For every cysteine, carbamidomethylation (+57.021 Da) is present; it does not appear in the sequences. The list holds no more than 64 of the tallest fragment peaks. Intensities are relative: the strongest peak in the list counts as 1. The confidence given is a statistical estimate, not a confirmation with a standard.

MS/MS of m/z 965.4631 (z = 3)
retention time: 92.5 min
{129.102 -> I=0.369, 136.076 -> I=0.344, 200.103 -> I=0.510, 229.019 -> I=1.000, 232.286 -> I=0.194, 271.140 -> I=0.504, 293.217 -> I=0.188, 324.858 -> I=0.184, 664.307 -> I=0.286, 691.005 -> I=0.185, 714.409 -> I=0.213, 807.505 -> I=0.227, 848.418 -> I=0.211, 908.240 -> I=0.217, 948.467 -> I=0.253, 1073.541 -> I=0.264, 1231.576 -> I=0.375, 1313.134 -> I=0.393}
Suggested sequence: AQAYGELGSLHSQLGNYEQAISCLER
How sure: 60%
Ion assignments:
mz,ion
200.103,b2
271.140,b3
136.076,Imm-Y
664.307,y5
848.418,y7

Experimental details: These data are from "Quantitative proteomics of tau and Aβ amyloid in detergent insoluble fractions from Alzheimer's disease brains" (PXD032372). Species of origin: Homo sapiens. Sample conditions: material: frontal cortex; clinical group: Alzheimer's disease. Digestion of the proteins employed trypsin. Run on Orbitrap Eclipse, fragmented with HCD.